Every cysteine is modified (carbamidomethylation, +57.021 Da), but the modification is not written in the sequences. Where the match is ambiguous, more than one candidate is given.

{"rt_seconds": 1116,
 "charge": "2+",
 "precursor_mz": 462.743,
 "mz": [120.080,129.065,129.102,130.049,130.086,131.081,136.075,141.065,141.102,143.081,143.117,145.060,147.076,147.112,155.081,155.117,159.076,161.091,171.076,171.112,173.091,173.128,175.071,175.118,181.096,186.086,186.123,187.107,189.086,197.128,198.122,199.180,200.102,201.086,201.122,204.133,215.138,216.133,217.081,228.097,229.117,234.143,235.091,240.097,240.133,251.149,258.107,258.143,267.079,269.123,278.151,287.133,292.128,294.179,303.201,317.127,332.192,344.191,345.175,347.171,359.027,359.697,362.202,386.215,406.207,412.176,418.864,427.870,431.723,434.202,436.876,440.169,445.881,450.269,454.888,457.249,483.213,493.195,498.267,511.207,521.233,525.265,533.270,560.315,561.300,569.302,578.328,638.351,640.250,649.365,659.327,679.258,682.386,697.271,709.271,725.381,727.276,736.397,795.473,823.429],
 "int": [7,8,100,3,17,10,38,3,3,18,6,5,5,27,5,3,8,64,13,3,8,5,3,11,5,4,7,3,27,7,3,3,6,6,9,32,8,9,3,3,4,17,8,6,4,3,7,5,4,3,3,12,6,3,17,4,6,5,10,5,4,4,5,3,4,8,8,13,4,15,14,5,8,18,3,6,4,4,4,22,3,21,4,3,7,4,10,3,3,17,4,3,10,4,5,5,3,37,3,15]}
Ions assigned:
* 129.10 = y1-18
* 161.09 = a2
* 736.40 = y7
* 204.13 = y2
* 147.11 = y1
* 189.09 = b2
* 450.27 = y4
* 649.37 = y6
* 303.20 = y3
* 130.09 = y1-17
* 823.43 = y8
* 434.20 = int SAQF
* 171.08 = b2-18
* 287.13 = int SAQ
* 578.33 = y5
* 561.30 = y5-17
* 120.08 = F immonium
* 186.12 = y2-18
* 258.11 = b3-18
* 347.17 = int AQF
* 359.70 = y7-18^2
* 269.12 = int SAQ-18
* 187.11 = y2-17
Best candidate: TSSAQFVGK
Probability correct: 99%
Chemical formula: C40H65N11O14
Bond coverage: 8 of 8
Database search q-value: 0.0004
Observed mass: 923.471 Da

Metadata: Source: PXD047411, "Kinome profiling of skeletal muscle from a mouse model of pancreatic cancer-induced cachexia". Source organism: Mus musculus. Conditions of this sample: strain: C57BL/6J; material: quadriceps muscle; extract: multiplexed kinase inhibitor bead enrichment. Proteins were cut into peptides with trypsin. Mass spectrometer Q Exactive HF, fragmentation HCD.